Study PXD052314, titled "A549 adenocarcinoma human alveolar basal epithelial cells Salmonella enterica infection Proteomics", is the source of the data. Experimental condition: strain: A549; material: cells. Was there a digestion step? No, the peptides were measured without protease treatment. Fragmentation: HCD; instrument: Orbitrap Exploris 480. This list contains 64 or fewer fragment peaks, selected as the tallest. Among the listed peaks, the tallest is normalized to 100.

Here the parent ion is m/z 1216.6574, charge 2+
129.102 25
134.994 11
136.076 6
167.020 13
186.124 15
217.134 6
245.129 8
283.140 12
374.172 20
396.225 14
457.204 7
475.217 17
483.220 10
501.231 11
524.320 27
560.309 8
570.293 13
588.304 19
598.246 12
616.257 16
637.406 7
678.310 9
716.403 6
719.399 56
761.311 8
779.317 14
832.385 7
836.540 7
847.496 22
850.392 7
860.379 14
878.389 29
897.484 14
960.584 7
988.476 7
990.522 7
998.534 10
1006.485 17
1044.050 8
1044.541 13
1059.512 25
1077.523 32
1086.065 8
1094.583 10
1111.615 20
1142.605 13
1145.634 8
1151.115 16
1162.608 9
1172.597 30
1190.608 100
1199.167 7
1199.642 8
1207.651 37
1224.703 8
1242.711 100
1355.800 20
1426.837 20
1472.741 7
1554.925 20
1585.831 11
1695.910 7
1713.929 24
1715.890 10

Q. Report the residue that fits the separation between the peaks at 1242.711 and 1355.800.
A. The two peaks differ by 113.089; this matches leucine or isoleucine (L/I), residue mass 113.084.

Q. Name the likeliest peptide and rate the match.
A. EAGKDDYVKALPGQLKPFETLL (very strong)

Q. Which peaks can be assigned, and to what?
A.
136.08  imm(Y)
186.12  int. GK
217.13  int. PF-CO
245.13  int. PF
283.14  int. PGQ
374.17  int. PFE
396.23  int. LPGQ
475.22  int. PFET
483.22  b5-H2O
501.23  b5
524.32  int. PGQLK
588.30  int. PFETL
598.25  b6-H2O
616.26  b6
719.40  y6
761.31  b7-H2O
779.32  b7
847.50  y7
850.39  a8
860.38  b8-H2O
878.39  b8
897.48  b17-NH3^2+
960.58  y8
988.48  b9-H2O
1006.49  b9
1044.05  b19^2+
1059.51  b10-H2O
1077.52  b10
1086.07  b20-NH3^2+
1094.58  b20^2+
1142.61  b21-NH3^2+
1151.12  b21^2+
1162.61  a11
1172.60  b11-H2O
1190.61  b11
1207.65  precursor-H2O^2+
1224.70  y11-H2O
1242.71  y11
1355.80  y12
1426.84  y13
1472.74  b14
1554.93  y14
1585.83  b15
1695.91  b16-H2O
1713.93  b16

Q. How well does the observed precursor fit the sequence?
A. The calculated value is m/z 1216.6572, and the resulting error is +0.2 ppm.

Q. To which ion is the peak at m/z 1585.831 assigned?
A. Identity of m/z 1585.831: b15 - the first 15 residues (EAGKDDYVKALPGQL), charge 1+.